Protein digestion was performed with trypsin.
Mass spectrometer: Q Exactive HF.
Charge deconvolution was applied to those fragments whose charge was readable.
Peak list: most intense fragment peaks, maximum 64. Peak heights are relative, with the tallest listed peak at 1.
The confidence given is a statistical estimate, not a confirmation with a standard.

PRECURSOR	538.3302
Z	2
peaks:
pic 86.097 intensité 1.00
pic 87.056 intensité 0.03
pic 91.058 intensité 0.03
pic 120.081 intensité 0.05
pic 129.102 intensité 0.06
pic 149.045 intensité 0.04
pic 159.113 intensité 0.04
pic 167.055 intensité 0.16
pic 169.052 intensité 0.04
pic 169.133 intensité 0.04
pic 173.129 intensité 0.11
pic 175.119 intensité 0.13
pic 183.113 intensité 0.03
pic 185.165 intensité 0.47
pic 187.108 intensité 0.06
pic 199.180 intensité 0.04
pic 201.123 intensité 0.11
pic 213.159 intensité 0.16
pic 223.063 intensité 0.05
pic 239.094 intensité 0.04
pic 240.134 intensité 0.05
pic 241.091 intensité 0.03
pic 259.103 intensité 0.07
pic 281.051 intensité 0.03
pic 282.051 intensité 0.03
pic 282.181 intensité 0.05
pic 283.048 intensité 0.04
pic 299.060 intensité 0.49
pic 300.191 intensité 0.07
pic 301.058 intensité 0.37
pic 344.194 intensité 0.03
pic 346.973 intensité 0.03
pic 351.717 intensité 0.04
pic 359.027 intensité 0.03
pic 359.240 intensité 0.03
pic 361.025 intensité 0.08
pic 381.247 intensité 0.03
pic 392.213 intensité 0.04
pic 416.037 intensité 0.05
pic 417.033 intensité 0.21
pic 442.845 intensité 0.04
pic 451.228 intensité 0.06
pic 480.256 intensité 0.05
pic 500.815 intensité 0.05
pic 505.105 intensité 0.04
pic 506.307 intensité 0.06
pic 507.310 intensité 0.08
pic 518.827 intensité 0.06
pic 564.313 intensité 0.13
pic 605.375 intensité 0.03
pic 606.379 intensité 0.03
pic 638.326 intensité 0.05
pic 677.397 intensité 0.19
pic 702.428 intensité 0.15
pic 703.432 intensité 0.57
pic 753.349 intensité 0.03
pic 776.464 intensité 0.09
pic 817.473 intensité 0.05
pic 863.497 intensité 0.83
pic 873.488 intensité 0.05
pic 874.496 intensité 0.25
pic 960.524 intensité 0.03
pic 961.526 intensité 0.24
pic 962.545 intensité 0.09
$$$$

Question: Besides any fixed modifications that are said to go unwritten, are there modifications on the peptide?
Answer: Modifications to report: none.

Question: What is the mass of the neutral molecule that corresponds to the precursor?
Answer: The neutral mass is 1074.646 Da, from (m/z − 1.00728) × 2.

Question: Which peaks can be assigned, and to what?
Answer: 86.097 -> Imm-L/I, 120.081 -> Imm-F, 159.113 -> VS-CO internal, 175.119 -> y1, 185.165 -> a2, 187.108 -> VS internal, 213.159 -> b2, 282.181 -> b3-H2O, 300.191 -> b3, 381.247 -> b4-H2O, 451.228 -> y3, 564.313 -> y4, 677.397 -> y5, 776.464 -> y6, 863.497 -> y7

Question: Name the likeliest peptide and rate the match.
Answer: LVSVLLFER, high